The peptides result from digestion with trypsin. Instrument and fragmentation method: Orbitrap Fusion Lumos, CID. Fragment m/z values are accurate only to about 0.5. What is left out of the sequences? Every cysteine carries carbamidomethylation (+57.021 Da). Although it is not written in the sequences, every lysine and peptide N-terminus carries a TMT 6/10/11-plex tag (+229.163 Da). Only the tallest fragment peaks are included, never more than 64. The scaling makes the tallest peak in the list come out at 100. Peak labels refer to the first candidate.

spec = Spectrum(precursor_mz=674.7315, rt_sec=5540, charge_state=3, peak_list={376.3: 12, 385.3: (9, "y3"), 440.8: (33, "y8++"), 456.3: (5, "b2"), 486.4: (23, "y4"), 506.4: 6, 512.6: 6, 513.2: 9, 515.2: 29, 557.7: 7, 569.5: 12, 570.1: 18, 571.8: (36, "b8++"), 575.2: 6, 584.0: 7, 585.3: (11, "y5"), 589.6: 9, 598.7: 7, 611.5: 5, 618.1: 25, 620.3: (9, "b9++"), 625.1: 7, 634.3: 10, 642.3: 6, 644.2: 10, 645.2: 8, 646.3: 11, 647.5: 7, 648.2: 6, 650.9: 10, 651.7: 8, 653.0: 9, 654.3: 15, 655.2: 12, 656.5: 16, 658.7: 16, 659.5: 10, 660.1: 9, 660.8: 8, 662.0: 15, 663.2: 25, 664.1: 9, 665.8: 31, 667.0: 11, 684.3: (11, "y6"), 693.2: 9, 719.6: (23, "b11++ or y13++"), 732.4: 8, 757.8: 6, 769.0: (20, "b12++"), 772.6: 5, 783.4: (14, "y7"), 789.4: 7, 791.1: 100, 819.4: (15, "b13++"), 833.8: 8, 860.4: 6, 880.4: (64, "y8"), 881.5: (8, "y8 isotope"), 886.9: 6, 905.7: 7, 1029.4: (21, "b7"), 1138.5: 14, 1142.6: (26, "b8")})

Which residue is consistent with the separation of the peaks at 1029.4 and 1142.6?
Gap 113.2: leucine or isoleucine (L/I), residue mass 113.1.

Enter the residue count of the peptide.
A total of 16 residues.

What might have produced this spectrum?
  LLQDSQDIPVVVTPLR - 99%

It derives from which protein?
ALS2 C-terminal-like protein (Als2cl, Q60I26), residues 232 to 247.